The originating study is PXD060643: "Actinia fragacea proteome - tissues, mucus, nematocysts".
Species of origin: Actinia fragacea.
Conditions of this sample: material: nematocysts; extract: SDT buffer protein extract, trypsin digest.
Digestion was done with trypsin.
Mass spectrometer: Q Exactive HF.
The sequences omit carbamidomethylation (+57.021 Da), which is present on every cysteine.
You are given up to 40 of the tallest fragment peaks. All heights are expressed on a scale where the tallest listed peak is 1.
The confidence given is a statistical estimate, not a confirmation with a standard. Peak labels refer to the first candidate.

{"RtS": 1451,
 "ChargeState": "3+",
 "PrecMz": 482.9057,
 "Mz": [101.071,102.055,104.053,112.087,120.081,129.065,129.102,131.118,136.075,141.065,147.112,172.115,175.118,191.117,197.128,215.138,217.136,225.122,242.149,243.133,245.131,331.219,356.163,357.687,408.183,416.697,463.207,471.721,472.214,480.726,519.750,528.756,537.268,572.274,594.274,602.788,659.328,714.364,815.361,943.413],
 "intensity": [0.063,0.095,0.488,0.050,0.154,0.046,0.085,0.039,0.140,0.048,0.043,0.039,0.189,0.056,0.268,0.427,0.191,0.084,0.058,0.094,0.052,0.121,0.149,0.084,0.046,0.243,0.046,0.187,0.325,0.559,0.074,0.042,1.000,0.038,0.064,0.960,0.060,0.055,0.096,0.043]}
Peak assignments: 101.071 (Q immonium), 102.055 (a1), 104.053 (M immonium), 112.087 (R-NH3 immonium), 175.118 (y1), 215.138 (a2), 217.136 (internal-LM-CO), 225.122 (b2-H2O), 242.149 (internal-LQ), 243.133 (b2), 245.131 (internal-LM), 331.219 (y2), 356.163 (b3-H2O), 408.183 (y6-NH3 2+), 416.697 (y6 2+), 471.721 (y7-H2O 2+), 472.214 (y7-NH3 2+), 480.726 (y7 2+), 528.756 (y8-NH3 2+), 537.268 (y8 2+), 572.274 (y4-NH3), 594.274 (y9-NH3 2+), 602.788 (y9 2+), 659.328 (y10 2+), 815.361 (y6-NH3), 943.413 (y7-NH3)
Best candidate: ELMLQNEEERR (99%)
Chemical formula: C58H99N19O22S
Mass error: +1.4 ppm
Backbone bonds with an ion: 7 of 10
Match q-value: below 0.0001
Protein: Myosin-10-like (LOC116307794, A0A6P8J216)
Measured neutral mass: 1445.695 Da